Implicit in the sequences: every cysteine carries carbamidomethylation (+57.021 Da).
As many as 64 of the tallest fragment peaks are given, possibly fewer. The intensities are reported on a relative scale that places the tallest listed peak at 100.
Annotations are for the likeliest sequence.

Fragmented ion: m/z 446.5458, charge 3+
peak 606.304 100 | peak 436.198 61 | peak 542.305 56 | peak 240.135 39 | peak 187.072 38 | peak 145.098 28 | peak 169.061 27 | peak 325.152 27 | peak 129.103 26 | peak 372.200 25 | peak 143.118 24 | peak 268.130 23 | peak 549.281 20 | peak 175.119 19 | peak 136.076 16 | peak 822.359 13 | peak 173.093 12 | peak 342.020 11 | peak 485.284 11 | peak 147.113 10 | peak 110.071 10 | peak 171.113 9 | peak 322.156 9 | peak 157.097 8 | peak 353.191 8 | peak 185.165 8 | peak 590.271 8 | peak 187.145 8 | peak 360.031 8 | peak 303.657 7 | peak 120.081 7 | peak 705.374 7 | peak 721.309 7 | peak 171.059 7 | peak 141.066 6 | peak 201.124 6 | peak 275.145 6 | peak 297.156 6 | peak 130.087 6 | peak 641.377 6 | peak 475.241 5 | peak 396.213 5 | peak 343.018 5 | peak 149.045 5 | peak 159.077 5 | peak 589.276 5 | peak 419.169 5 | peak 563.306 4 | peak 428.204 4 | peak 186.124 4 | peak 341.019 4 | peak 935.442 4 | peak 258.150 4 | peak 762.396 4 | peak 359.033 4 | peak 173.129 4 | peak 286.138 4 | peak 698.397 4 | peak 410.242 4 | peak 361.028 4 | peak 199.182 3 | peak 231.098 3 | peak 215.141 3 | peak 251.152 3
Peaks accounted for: 110.071 [Imm-H], 136.076 [Imm-Y], 145.098 [a2], 173.093 [b2], 175.119 [y1], 475.241 [y3], 590.271 [y4], 721.309 [y5], 822.359 [y6], 935.442 [y7]
Peptide: TAETLTMDYHR (prob. 0.90)
Modified residues: none | Elemental formula: C56H88N16O20S | Mass error: +5.5 ppm | Explained intensity: 15% | Cleavages seen: 7 of 10 | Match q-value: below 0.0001 | Residues whose order the peaks leave open: T1-A2, E3-T4, Y9-H10
Looks chimeric with: EGVGLNM[Oxidation]R [z=2] - 187.072 [b2], 286.138 [b3], 322.156 [y2], 436.198 [y3], 549.281 [y4], 606.304 [y5], 705.374 [y6], 762.396 [y7]

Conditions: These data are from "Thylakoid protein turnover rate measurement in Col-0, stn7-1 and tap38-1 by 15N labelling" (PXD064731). Material from Arabidopsis thaliana was analysed. Conditions of this sample: strain: Col-0; genotype: wild type; treatment: 15N metabolic labelling. The protease here was trypsin. The mass spectrometer used was Orbitrap Exploris 240, with HCD as the fragmentation method.